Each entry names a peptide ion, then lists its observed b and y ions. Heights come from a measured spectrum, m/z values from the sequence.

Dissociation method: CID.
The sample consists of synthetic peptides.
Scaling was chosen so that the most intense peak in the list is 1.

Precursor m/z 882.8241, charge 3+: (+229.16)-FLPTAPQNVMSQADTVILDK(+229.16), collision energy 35
1328.7234 ... 0.14 <b10> | 1318.7416 ... 0.10 <y10> | 1197.6830 ... 0.14 <b9> | 1103.6510 ... 0.10 <y8> | 1032.6139 ... 0.14 <y7> | 980.0245 ... 0.05 <y16²⁺> | 944.5060 ... 0.14 <y15²⁺> | 917.5869 ... 0.05 <y6> | 856.5130 ... 0.33 <b6> | 816.5392 ... 0.24 <y5>
759.4603 ... 0.57 <b5> | 717.4708 ... 1.00 <y4> | 688.4232 ... 0.10 <b4> | 616.3584 ... 0.14 <y9²⁺> | 604.3867 ... 0.48 <y3> | 516.8105 ... 0.05 <y7²⁺> | 491.3027 ... 0.43 <y2> | 490.3227 ... 0.29 <b2> | 459.2971 ... 0.14 <y6²⁺> | 377.2386 ... 0.14 <b1>
376.2757 ... 0.29 <y1> | 302.6970 ... 0.05 <y3²⁺>

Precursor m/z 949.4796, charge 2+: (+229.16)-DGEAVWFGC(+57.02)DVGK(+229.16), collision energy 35
1553.7620 ... 0.29 <y12> | 1522.6833 ... 0.08 <b12> | 1496.7405 ... 0.02 <y11> | 1465.6620 ... 0.13 <b11> | 1367.6979 ... 0.47 <y10> | 1366.5935 ... 0.72 <b10> | 1296.6608 ... 0.22 <y9> | 1251.5665 ... 0.05 <b9> | 1197.5924 ... 1.00 <y8> | 1091.5359 ... 0.08 <b8>
1034.5144 ... 0.33 <b7> | 1011.5131 ... 0.62 <y7> | 887.4460 ... 0.45 <b6> | 864.4446 ... 0.56 <y6> | 807.4232 ... 0.09 <y5> | 701.3668 ... 0.70 <b5> | 648.8340 ... 0.01 <y9²⁺> | 647.3926 ... 0.09 <y4> | 602.2983 ... 0.56 <b4> | 532.3656 ... 0.61 <y3>
531.2612 ... 0.42 <b3> | 433.2972 ... 0.20 <y2> | 432.7260 ... 0.01 <y6²⁺> | 402.2186 ... 0.05 <b2> | 376.2757 ... 0.09 <y1> | 345.1971 ... 0.15 <b1>

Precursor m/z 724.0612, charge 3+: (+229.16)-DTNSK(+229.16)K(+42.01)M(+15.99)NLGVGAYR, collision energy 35
1174.6832 ... 0.02 <b6> | 1166.5986 ... 0.05 <y10> | 1004.5777 ... 0.04 <b5> | 998.5323 ... 0.73 <b14²⁺> | 996.4931 ... 0.09 <y9> | 917.0007 ... 0.42 <b13²⁺> | 913.4932 ... 0.63 <y14²⁺> | 881.4821 ... 1.00 <b12²⁺> | 862.9694 ... 0.09 <y13²⁺> | 852.9714 ... 0.23 <b11²⁺>
849.4577 ... 0.47 <y8> | 805.9479 ... 0.62 <y12²⁺> | 803.4372 ... 0.27 <b10²⁺> | 774.9265 ... 0.38 <b9²⁺> | 762.4319 ... 0.11 <y11²⁺> | 735.4148 ... 0.16 <y7> | 661.3629 ... 0.15 <b7²⁺> | 647.3198 ... 0.08 <b4> | 622.3307 ... 0.35 <y6> | 587.8452 ... 0.30 <b6²⁺>
583.8030 ... 0.02 <y10²⁺> | 565.3093 ... 0.14 <y5> | 560.2878 ... 0.11 <b3> | 502.7925 ... 0.27 <b5²⁺> | 466.2408 ... 0.14 <y4> | 446.2448 ... 0.07 <b2> | 409.2194 ... 0.03 <y3> | 345.1971 ... 0.32 <b1> | 338.1823 ... 0.05 <y2>

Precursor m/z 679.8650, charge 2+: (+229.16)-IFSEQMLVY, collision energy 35
1078.5804 ... 1.00 <b7> | 965.4964 ... 0.60 <b6> | 834.4559 ... 0.20 <b5> | 281.1496 ... 0.20 <y2>

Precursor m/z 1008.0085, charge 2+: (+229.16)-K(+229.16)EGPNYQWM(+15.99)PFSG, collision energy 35
1608.8245 ... 0.25 <b9> | 1461.7891 ... 0.26 <b8> | 1299.5463 ... 0.04 <y11> | 1275.7097 ... 0.30 <b7> | 1242.5248 ... 0.01 <y10> | 1147.6511 ... 0.14 <b6> | 984.5878 ... 0.08 <b5> | 970.4925 ... 0.24 <b12²⁺> | 926.9764 ... 0.18 <b11²⁺> | 868.3658 ... 0.01 <y7>
853.4423 ... 0.02 <b10²⁺> | 804.9159 ... 0.81 <b9²⁺> | 773.4922 ... 1.00 <b3> | 740.3073 ... 0.04 <y6> | 731.3982 ... 0.47 <b8²⁺> | 716.4707 ... 0.15 <b2> | 638.3585 ... 0.39 <b7²⁺> | 587.4281 ... 0.08 <b1> | 574.3292 ... 0.04 <b6²⁺> | 554.2279 ... 0.05 <y5>
407.1925 ... 0.15 <y4>

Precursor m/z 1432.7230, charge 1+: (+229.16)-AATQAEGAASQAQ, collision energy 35
1286.6538 ... 0.96 <b12> | 1215.6167 ... 0.77 <b11> | 1132.5229 ... 0.01 <y12> | 1087.5581 ... 0.41 <b10> | 1061.4858 ... 0.01 <y11> | 1000.5261 ... 0.94 <b9> | 929.4890 ... 1.00 <b8> | 858.4518 ... 0.55 <b7> | 832.3795 ... 0.02 <y9> | 801.4304 ... 0.79 <b6>
672.3878 ... 0.37 <b5> | 632.2998 ... 0.01 <y7> | 601.3507 ... 0.34 <b4> | 473.2921 ... 0.09 <b3>

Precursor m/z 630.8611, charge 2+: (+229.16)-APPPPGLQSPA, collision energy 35
1074.6145 ... 1.00 <b9> | 987.5825 ... 0.44 <b8> | 960.5149 ... 0.36 <y10> | 859.5239 ... 0.25 <b7> | 746.4398 ... 0.09 <b6> | 669.3566 ... 0.02 <y7> | 592.3656 ... 0.03 <b4> | 572.3038 ... 0.05 <y6> | 515.2824 ... 0.03 <y5> | 495.3128 ... 0.02 <b3>
402.1983 ... 0.05 <y4> | 301.2073 ... 0.28 <b1> | 274.1397 ... 0.19 <y3> | 187.1077 ... 0.22 <y2>

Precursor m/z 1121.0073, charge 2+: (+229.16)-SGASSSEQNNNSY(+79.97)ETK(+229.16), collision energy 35
1924.8123 ... 0.19 <y15> | 1867.7909 ... 0.03 <y14> | 1865.7388 ... 0.06 <b15> | 1796.7538 ... 0.08 <y13> | 1764.6912 ... 0.10 <b14> | 1709.7217 ... 0.07 <y12> | 1635.6486 ... 0.04 <b13> | 1622.6897 ... 0.06 <y11> | 1535.6576 ... 0.06 <y10> | 1406.6151 ... 0.04 <y9>
1392.6189 ... 0.12 <b12> | 1305.5868 ... 0.19 <b11> | 1278.5565 ... 0.50 <y8> | 1191.5439 ... 0.33 <b10> | 1164.5135 ... 0.18 <y7> | 1077.5010 ... 1.00 <b9> | 1050.4706 ... 0.52 <y6> | 963.4581 ... 0.75 <b8> | 962.9098 ... 0.14 <y15²⁺> | 936.4277 ... 0.44 <y5>
934.3990 ... 0.05 <y14²⁺> | 898.8805 ... 0.03 <y13²⁺> | 849.3957 ... 0.28 <y4> | 835.3995 ... 0.98 <b7> | 768.3325 ... 0.04 <y10²⁺> | 706.3569 ... 0.09 <b6> | 703.8112 ... 0.01 <y9²⁺> | 619.3249 ... 0.16 <b5> | 606.3660 ... 0.23 <y3> | 532.2928 ... 0.20 <b4>
477.3234 ... 0.41 <y2> | 445.2608 ... 0.29 <b3> | 376.2757 ... 0.24 <y1> | 374.2237 ... 0.10 <b2> | 317.2022 ... 0.01 <b1>

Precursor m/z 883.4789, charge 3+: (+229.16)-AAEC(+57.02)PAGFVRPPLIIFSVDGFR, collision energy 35
1360.7623 ... 0.34 <y12> | 1288.6670 ... 0.03 <b10> | 1263.7096 ... 0.04 <y11> | 1237.6588 ... 0.14 <b21²⁺> | 1174.6146 ... 0.11 <y21²⁺> | 1166.6569 ... 0.03 <y10> | 1164.1246 ... 0.06 <b20²⁺> | 1139.0961 ... 0.06 <y20²⁺> | 1135.6139 ... 1.00 <b19²⁺> | 1132.5658 ... 0.07 <b9>
1078.1005 ... 0.06 <b18²⁺> | 1074.5748 ... 0.14 <y19²⁺> | 1053.5728 ... 0.04 <y9> | 1033.4974 ... 0.08 <b8> | 1028.5662 ... 0.14 <b17²⁺> | 994.5594 ... 0.14 <y18²⁺> | 946.0331 ... 0.01 <y17²⁺> | 940.4887 ... 0.06 <y8> | 911.5160 ... 0.13 <b15²⁺> | 910.5145 ... 0.01 <y16²⁺>
886.4290 ... 0.06 <b7> | 854.9739 ... 0.14 <b14²⁺> | 829.4075 ... 0.11 <b6> | 827.4046 ... 0.07 <y7> | 808.4696 ... 0.04 <y14²⁺> | 798.4319 ... 0.10 <b13²⁺> | 758.9354 ... 0.03 <y13²⁺> | 741.8899 ... 0.01 <b12²⁺> | 680.8848 ... 0.10 <y12²⁺> | 680.3362 ... 0.01 <y6>
661.3177 ... 0.15 <b4> | 644.8371 ... 0.32 <b10²⁺> | 632.3585 ... 0.03 <y11²⁺> | 501.2870 ... 0.15 <b3> | 494.2358 ... 0.01 <y4> | 379.2088 ... 0.54 <y3> | 372.2444 ... 0.07 <b2> | 301.2073 ... 0.06 <b1>

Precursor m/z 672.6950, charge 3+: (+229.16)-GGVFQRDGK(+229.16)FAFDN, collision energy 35
1027.5410 ... 0.27 <y7> | 884.9986 ... 0.18 <b12²⁺> | 874.5096 ... 0.09 <b6> | 865.4466 ... 0.27 <y13²⁺> | 718.4086 ... 0.09 <b5> | 590.3500 ... 0.73 <b4> | 495.2719 ... 1.00 <b7²⁺> | 443.2816 ... 0.18 <b3> | 437.7585 ... 0.18 <b6²⁺>